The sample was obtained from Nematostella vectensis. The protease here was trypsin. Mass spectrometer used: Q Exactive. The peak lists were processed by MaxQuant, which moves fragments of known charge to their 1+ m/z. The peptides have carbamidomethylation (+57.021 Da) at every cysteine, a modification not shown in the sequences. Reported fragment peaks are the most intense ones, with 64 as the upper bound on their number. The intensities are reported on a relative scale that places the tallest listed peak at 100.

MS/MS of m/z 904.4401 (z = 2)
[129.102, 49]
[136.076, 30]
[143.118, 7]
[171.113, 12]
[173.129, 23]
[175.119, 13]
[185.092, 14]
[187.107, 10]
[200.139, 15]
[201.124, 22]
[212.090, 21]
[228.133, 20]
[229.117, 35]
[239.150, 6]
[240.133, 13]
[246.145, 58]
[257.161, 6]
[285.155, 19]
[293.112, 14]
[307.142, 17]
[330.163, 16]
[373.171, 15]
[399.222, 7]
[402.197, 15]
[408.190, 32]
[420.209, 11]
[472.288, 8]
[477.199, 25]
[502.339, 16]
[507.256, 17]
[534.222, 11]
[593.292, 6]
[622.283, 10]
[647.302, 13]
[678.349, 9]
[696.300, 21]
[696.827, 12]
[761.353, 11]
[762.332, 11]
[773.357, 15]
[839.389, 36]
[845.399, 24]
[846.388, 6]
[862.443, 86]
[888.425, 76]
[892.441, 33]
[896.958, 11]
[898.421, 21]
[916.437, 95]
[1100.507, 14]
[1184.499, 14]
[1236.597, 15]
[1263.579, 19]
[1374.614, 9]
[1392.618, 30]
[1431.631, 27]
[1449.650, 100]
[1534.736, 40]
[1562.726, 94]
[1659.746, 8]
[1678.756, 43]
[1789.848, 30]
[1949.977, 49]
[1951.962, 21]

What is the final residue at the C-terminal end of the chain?
Leucine or isoleucine, L/I.

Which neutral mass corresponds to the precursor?
Take the m/z, subtract 1.00728, multiply what remains by 2, and you get 1806.866 Da.

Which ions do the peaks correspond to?
* 246.15 = y2
* 892.44 = y8
* 257.16 = b2
* 472.29 = b4
* 845.40 = b7
* 916.44 = b8
* 1263.58 = b11
* 1392.62 = b12
* 1449.65 = b13
* 1562.73 = b14
* 228.13 = y2-H2O
* 229.12 = y2-NH3
* 399.22 = y4-NH3
* 239.15 = b2-H2O
* 240.13 = b2-NH3
* 898.42 = b8-H2O
* 1374.61 = b12-H2O
* 1431.63 = b13-H2O
* 773.36 = b14-NH3^2
* 1659.75 = b15-NH3
* 1534.74 = a14
* 143.12 = internal-GI-CO
* 171.11 = internal-GI
* 185.09 = internal-PS
* 285.16 = internal-GIN
* 293.11 = internal-YE
* 477.20 = internal-PSYE
* 534.22 = internal-PSYEG
* 647.30 = internal-PSYEGI
* 136.08 = Imm-Y

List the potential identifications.
KQSKEEDAPSYEGINI
Confidence: high

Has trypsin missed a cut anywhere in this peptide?
2; cleavage was missed after K1 and K4.

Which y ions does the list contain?
y2 and y8.